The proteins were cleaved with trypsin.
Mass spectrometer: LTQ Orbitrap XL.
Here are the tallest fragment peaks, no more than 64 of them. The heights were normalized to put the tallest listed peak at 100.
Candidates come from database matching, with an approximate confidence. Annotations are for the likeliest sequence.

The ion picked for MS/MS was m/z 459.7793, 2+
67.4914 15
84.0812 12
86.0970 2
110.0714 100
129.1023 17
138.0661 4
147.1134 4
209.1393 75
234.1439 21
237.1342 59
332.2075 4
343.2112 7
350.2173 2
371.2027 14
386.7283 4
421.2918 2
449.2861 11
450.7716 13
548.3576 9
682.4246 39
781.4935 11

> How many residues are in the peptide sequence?
Residues: 8.

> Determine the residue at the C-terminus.
K = lysine.

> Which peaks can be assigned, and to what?
147.1134 y1
234.1439 y2
371.2027 y3
682.4246 y6
781.4935 y7
237.1342 b2
350.2173 b3
449.2861 b4
548.3576 b5
343.2112 b6++
386.7283 b7++
129.1023 y1-H2O
332.2075 b3-H2O
209.1393 a2
421.2918 a4
450.7716 precursor-H2O++
84.0812 immonium K-NH3
86.0970 immonium L/I
110.0714 immonium H

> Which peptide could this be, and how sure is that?
HVLVVHSK (very high)